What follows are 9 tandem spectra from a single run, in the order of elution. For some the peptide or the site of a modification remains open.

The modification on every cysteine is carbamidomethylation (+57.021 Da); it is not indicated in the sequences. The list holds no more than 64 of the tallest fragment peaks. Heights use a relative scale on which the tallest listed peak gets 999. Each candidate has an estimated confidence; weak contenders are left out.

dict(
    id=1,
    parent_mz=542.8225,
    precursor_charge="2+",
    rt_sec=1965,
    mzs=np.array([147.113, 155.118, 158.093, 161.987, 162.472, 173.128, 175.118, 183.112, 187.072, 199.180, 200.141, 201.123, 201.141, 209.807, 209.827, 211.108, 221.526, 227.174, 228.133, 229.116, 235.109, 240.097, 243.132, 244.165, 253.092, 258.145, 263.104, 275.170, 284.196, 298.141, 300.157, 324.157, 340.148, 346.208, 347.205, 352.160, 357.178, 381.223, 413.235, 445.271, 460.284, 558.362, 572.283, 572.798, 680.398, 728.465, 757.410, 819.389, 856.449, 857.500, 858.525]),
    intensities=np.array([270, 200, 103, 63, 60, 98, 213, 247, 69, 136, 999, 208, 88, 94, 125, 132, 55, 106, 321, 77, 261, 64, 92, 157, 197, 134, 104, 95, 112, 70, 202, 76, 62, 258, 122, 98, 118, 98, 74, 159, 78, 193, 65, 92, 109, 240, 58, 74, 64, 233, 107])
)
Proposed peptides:
1. NLEGIIVAQK: 99%
Modifications: none; Calculated monoisotopic mass: 1083.6288 Da; Mass error: +1.5 ppm; Observed mass: 1083.630 Da; Residues the ladder does not order: N1-L2, G4-I5
Peak labels:
147.11 → y1
187.07 → internal EG
199.18 → internal II-CO
200.14 → a2
211.11 → b2-NH3
227.17 → internal II
228.13 → b2
243.13 → internal LE
258.15 → y2-NH3
275.17 → y2
284.20 → internal GII
300.16 → internal LEG
340.15 → b3-NH3
346.21 → y3
357.18 → b3
413.24 → internal LEGI
445.27 → y4
558.36 → y5
728.47 → y7
857.50 → y8

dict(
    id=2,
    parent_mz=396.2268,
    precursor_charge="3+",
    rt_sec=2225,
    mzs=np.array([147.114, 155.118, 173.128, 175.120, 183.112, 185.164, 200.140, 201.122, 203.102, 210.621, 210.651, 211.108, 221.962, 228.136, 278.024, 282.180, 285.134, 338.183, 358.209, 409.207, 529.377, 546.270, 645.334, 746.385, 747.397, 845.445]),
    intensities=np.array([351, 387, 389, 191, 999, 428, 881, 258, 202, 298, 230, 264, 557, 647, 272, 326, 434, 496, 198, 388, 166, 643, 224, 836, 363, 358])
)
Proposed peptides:
1. LNLVTVHFDK picked at isotope +1: 99%
Modifications: none; Calculated monoisotopic mass: 1184.6554 Da; Observed mass: 1185.659 Da (M+1 peak); Residues the ladder does not order: L1-N2, F8-D9
Peak labels:
147.11 → y1
173.13 → internal VT-CO
183.11 → internal VT-H2O
200.14 → a2
201.12 → internal VT
211.11 → b2-NH3
228.14 → b2
285.13 → internal HF
338.18 → internal TVH
409.21 → y3
546.27 → y4
645.33 → y5
746.39 → y6
845.45 → y7

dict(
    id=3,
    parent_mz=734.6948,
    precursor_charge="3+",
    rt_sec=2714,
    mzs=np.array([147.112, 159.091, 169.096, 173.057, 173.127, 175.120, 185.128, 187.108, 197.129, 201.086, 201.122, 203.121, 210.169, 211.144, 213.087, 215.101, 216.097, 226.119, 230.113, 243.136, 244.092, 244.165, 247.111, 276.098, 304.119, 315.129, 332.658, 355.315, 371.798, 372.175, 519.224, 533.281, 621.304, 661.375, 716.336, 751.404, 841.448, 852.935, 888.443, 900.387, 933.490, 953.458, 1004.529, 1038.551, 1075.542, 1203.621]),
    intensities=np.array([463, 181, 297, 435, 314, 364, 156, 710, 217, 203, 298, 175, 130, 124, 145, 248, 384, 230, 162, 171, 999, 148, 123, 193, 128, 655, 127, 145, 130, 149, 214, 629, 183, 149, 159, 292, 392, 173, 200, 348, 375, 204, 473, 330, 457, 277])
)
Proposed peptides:
1. DGAALAELEEQAASANKPNFR: 90%
Modifications: none; Calculated monoisotopic mass: 2201.0713 Da; Mass error: -3.9 ppm; Observed mass: 2201.063 Da; Residues the ladder does not order: D1-G2, L5-E10, Q11-A12, S14-N16, P18-F20
Peak labels:
173.06 → b2
175.12 → y1
216.10 → a3
230.11 → internal AAS
244.09 → b3
315.13 → b4
372.18 → internal ELE
533.28 → y4
661.38 → y5
933.49 → y8
1004.53 → y9
1203.62 → y11

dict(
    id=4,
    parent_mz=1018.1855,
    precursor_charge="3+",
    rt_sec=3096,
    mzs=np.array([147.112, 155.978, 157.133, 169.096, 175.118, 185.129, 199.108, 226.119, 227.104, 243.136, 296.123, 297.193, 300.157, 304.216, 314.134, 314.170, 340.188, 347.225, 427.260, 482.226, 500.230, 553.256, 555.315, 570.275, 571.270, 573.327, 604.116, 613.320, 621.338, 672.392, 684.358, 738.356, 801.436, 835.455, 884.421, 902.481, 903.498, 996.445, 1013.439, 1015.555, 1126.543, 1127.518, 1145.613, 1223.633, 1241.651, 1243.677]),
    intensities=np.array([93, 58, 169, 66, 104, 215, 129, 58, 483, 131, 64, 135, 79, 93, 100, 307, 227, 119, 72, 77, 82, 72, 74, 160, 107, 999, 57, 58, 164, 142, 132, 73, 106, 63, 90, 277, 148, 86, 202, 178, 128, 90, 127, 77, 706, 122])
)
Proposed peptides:
1. ALELEGAPAKDQTNEELPEITEVPESIK picked at isotope +2: 80%
2. ALELEGAPAKDQTN(+0.98)EELPEITEVPESIK picked at isotope +1: 15%
The 1 Da shift has two readings: isotope or deamidation.
Observed mass: 3051.535 Da (M+2 peak)
Peak labels for the leading candidate:
147.11 → y1
157.13 → a2
169.10 → internal AP
185.13 → b2
199.11 → internal PE-CO
226.12 → internal GAP
227.10 → internal PE
243.14 → internal LE
296.12 → internal PES-H2O
297.19 → internal PAK
300.16 → internal LEG
314.13 → internal PES
314.17 → b3
340.19 → internal ELP
347.23 → y3
427.26 → b4
555.32 → y5-H2O
570.28 → internal PEITE
573.33 → y5
613.32 → b6
621.34 → y11 2+
672.39 → y6
684.36 → b7
801.44 → y7
902.48 → y8
1015.56 → y9
1223.63 → b12
1241.65 → y11

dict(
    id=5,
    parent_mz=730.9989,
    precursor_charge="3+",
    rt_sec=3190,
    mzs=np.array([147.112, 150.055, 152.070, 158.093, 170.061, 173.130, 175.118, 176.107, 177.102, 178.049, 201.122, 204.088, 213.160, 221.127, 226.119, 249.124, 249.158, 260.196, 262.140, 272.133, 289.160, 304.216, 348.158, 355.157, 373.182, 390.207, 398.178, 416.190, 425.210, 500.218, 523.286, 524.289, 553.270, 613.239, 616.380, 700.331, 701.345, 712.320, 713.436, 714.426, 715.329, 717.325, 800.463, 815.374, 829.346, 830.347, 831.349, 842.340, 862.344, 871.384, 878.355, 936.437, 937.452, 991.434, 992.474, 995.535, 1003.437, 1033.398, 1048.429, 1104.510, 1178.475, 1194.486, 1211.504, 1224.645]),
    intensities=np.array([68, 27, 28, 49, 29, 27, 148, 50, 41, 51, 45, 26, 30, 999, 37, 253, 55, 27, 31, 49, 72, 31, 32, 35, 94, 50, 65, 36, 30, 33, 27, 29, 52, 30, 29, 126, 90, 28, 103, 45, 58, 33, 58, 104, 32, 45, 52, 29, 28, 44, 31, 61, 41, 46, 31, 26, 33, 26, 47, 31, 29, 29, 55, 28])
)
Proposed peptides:
1. M(+15.99)SLFQFECDSESPTVQLR picked at isotope +1: 65%
Observed mass: 2189.975 Da (M+1 peak)
Peak labels:
158.09 → y1-NH3
175.12 → y1
348.16 → b3
616.38 → y5
713.44 → y6
800.46 → y7

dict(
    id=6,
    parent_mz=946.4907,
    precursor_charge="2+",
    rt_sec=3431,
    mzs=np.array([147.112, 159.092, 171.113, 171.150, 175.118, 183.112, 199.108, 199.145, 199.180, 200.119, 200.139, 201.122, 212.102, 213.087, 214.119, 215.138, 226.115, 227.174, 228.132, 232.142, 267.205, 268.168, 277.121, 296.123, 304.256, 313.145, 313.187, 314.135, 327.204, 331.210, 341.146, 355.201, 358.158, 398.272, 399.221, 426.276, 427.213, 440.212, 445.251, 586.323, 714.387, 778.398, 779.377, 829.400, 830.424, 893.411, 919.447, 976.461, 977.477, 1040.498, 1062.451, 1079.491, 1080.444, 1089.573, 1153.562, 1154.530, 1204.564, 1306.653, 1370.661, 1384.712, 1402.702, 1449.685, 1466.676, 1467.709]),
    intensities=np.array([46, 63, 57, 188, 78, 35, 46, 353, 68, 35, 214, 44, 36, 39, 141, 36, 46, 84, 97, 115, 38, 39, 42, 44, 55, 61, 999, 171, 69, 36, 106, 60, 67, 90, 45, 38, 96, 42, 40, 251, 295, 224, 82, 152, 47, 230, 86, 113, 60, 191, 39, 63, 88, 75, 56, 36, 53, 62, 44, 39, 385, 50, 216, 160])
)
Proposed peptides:
1. VVNLPTDLFN(+0.98)SVM(+15.99)NVGR: 90%
Modifications: deamidation on N10 and oxidation on M13; Calculated monoisotopic mass: 1890.9509 Da; Mass error: +8.4 ppm; Observed mass: 1890.967 Da; Residues the ladder does not order: P5-D7, S11-M13
Peak labels:
171.15 → a2
175.12 → y1
199.15 → b2
232.14 → y2
296.12 → internal PTD-H2O
313.19 → b3
314.14 → internal PTD
327.20 → internal VNL
331.21 → y3
426.28 → b4
445.25 → y4
714.39 → y7-CH4SO
778.40 → y7
893.41 → y8
1040.50 → y9
1089.57 → y10-CH4SO
1153.56 → y10
1402.70 → y13-CH4SO
1449.69 → y13-NH3
1466.68 → y13

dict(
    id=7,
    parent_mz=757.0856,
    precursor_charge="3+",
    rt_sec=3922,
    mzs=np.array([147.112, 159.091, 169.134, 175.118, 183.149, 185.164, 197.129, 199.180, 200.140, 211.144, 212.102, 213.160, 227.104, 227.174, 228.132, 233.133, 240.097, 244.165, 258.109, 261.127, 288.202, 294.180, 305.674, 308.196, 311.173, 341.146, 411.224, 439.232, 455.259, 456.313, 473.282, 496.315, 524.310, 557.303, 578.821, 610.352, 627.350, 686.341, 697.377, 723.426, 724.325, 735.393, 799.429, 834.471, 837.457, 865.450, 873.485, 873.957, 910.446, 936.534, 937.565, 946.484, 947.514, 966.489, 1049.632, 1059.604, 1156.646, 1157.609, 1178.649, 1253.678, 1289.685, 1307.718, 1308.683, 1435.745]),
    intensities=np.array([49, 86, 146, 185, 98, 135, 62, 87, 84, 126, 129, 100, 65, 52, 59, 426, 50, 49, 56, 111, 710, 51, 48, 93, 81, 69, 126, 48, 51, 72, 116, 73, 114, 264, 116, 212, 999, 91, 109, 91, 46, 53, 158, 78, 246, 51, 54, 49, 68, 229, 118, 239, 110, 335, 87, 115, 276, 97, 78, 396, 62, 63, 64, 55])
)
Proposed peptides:
1. LVT(-18.01)DLPNVQEEIVNIHNALR: 65%
2. LVTD(-18.01)LPNVQEEIVNIHNALR: 20%
Same sequence; the site is what is uncertain.
Observed mass: 2268.235 Da
Peak labels for the leading candidate:
175.12 → y1
185.16 → a2
213.16 → b2
288.20 → y2
305.67 → y5 2+
311.17 → internal PNV
411.22 → b4
439.23 → internal PNVQ
473.28 → y4
496.32 → a5
524.31 → b5
610.35 → y5
723.43 → y6
735.39 → b7
834.47 → b8
837.46 → y7
873.49 → y15 2+
936.53 → y8
1049.63 → y9
1178.65 → y10
1289.69 → y11-H2O
1307.72 → y11
1435.75 → y12

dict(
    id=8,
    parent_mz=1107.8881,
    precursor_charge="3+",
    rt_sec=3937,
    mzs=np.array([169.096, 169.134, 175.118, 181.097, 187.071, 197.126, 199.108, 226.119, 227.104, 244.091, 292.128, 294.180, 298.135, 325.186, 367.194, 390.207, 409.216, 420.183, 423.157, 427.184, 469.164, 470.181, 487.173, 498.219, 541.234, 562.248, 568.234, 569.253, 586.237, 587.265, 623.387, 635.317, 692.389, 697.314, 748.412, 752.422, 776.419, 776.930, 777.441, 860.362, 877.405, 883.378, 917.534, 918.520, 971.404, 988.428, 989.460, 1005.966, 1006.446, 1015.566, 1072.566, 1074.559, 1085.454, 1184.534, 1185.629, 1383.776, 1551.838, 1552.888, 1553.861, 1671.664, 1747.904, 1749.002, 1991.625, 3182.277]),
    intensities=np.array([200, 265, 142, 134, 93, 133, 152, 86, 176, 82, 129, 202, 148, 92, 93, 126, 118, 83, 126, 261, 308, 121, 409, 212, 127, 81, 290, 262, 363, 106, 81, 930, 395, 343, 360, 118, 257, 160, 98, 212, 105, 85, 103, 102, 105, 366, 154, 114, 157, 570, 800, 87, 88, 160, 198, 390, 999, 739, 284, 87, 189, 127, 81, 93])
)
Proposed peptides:
1. N(+0.98)GGEGAVPEAEAAQYQPVPAPTLGPAVIPEFSR picked at isotope +1: 90%
Modifications: deamidation on N1; Calculated monoisotopic mass: 3319.6361 Da; Observed mass: 3320.642 Da (M+1 peak); Residues the ladder does not order: N1-A6, P8-A10, E11-V18, P19-A20, P21-L23, A26-V27, P29-E30, F31-S32
Peak labels:
169.10 → internal PA
169.13 → internal VP-CO
175.12 → y1
181.10 → internal PT-H2O
187.07 → internal GE
197.13 → internal VP
199.11 → internal PT
226.12 → internal QP
244.09 → internal GGE
292.13 → internal QY
294.18 → internal PVP
325.19 → internal QPV
367.19 → internal PAPT
409.22 → y3
420.18 → internal QYQ
469.16 → b6-H2O
487.17 → b6
498.22 → internal PEAEA
568.23 → b7-H2O
569.25 → internal PEAEAA
586.24 → b7
635.32 → y5
692.39 → y13 2+
748.41 → y6
776.42 → y15 2+
883.38 → b10
918.52 → y8
1015.57 → y9
1072.57 → y10
1383.78 → y13
1551.84 → y15

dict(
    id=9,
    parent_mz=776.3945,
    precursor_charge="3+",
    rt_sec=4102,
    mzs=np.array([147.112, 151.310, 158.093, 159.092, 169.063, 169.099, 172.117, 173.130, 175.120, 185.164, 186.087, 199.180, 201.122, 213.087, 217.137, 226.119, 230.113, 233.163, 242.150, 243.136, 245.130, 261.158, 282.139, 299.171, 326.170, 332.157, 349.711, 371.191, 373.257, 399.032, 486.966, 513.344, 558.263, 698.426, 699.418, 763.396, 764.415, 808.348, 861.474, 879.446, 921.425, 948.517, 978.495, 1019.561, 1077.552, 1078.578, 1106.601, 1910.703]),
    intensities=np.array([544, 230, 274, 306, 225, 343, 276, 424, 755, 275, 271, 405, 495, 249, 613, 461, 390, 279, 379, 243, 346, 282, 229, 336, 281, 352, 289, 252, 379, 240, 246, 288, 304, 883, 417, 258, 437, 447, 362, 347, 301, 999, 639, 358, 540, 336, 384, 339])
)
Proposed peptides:
1. MIFGACAGLIGQSASYPLDVVR picked at isotope +2: 80%
2. MIFGACAGLIGQ(+0.98)SASYPLDVVR picked at isotope +1: 10%
The 1 Da shift has two readings: isotope or deamidation.
Observed mass: 2326.162 Da (M+2 peak)
Peak labels for the leading candidate:
158.09 → y1-NH3
175.12 → y1
217.14 → a2
242.15 → internal AGL
245.13 → b2
299.17 → internal IGQ
326.17 → internal PLD
349.71 → y6 2+
373.26 → y3
698.43 → y6
808.35 → b8
861.47 → y7
921.43 → b9
948.52 → y8
1019.56 → y9
1106.60 → y10

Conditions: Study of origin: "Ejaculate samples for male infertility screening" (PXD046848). Material from Homo sapiens was analysed. Conditions of this sample: material: spermatozoa; clinical group: healthy normozoospermic fertile. Digestion of the proteins employed trypsin. The data come from Q Exactive HF.